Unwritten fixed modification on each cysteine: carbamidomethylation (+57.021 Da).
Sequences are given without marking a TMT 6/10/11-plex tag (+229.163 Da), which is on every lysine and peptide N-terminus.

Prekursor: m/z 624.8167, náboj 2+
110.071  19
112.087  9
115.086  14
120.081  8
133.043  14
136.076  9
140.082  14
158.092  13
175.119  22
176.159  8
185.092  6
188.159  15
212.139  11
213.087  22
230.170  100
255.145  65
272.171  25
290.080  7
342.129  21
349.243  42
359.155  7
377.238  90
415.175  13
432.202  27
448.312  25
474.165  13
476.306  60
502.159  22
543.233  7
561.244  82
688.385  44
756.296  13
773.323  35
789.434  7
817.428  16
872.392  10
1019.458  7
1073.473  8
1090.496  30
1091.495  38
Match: FVPDECPR
Assignment confidence: 0.99
Chemical formula: C52[13C]4H86N13[15N]O16S
Theoretical neutral mass: 1247.6171 Da
Mass error: +1.4 ppm
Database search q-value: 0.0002
Taxon: Homo sapiens
Order taken from the database: P3-D4
Fragment ions: 112.087 [imm(R-17)], 120.081 [imm(F)], 133.043 [imm(C(cam))], 158.092 [y1-17], 175.119 [y1], 185.092 [internal PD-28], 213.087 [internal PD], 230.170 [tag ion], 255.145 [y2-17], 272.171 [y2], 290.080 [internal EC], 342.129 [internal PDE], 349.243 [a1], 377.238 [b1], 415.175 [y3-17], 432.202 [y3], 448.312 [a2], 476.306 [b2], 502.159 [internal PDEC], 543.233 [y4-18], 561.244 [y4], 688.385 [b4], 756.296 [y6-17], 773.323 [y6], 789.434 [a5], 817.428 [b5], 872.392 [y7]

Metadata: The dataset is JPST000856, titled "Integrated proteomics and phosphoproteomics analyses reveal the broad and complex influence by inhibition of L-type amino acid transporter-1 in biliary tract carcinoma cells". Sampled organism(s): Homo sapiens. Sample details: strain: KKU-100; material: biliary tract cancer cells; extract: whole proteome. Protein cleavage by trypsin. Data acquired on Q Exactive.